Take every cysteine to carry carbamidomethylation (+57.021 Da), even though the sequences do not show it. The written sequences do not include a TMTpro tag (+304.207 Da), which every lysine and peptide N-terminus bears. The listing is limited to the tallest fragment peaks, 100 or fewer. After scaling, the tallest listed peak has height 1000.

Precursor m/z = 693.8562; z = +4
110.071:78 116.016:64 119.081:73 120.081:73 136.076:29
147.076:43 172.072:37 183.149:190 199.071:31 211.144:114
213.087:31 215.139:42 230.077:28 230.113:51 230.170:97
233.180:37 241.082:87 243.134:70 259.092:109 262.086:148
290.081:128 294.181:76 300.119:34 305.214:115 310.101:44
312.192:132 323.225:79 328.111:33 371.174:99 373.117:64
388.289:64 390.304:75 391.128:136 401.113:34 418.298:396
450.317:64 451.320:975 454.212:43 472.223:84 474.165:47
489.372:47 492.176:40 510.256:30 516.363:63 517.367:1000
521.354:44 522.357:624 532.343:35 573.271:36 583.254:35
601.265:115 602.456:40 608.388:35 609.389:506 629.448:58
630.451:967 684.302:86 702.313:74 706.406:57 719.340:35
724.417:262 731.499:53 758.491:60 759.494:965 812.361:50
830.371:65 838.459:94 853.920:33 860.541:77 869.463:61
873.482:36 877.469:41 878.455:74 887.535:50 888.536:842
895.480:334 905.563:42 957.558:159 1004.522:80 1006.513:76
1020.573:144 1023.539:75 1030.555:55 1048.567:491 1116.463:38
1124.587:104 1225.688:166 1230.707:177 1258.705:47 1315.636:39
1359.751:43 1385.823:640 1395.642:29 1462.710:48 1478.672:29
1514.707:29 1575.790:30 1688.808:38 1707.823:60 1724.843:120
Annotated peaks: internal-GN 172.072 | internal-PL-CO 183.149 | internal-PL 211.144 | internal-LT 215.139 | internal-ND 230.077 | internal-TQ 230.113 | internal-EE-H2O 241.082 | internal-IE 243.134 | internal-EE 259.092 | internal-TC 262.086 | internal-EC 290.081 | internal-PLT-H2O 294.181 | tag ion 305.214 | internal-PLT 312.192 | internal-CPL 371.174 | internal-TCE-H2O 373.117 | a1 390.304 | internal-TCE 391.128 | b1 418.298 | y1 451.320 | internal-CPLT 472.223 | a2 489.372 | internal-TCET 492.176 | b2 517.367 | y2 522.357 | internal-PLTCE 601.265 | a3 602.456 | y3 609.389 | b3 630.451 | internal-PLTCET 702.313 | y4-H2O 706.406 | y4 724.417 | a4 731.499 | b4 759.494 | y5 838.459 | y13-H2O++ 853.920 | a5 860.541 | y6-H2O 877.469 | y6-NH3 878.455 | b5 888.536 | y6 895.480 | y7-NH3 1006.513 | a6 1020.573 | y7 1023.539 | b6-H2O 1030.555 | b6 1048.567 | y8 1124.587 | a8 1230.707 | b8 1258.705 | b9 1359.751 | y10-H2O 1395.642 | y11 1514.707 | y13-NH3 1707.823 | y13 1724.843
Best match: LVIEECPLTCETQGNDSAK
Match confidence: 0.99
Error: -0.4 ppm
Share of listed intensity explained: 78%
Measured neutral mass: 2771.396 Da

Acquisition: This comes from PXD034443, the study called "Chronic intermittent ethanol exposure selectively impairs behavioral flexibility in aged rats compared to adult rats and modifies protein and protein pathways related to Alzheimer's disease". The specimen is from Rattus norvegicus. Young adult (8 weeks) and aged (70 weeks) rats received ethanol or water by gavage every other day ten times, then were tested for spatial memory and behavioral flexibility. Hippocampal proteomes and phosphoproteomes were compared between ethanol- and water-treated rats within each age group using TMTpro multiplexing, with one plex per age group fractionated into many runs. Recorded for this sample: material: hippocampus; time: young adult (8 weeks old at start); tmt mix: ethanol gavage and water gavage rats; fraction: 20. Protease: trypsin. The experiment used Q Exactive HF as its mass spectrometer.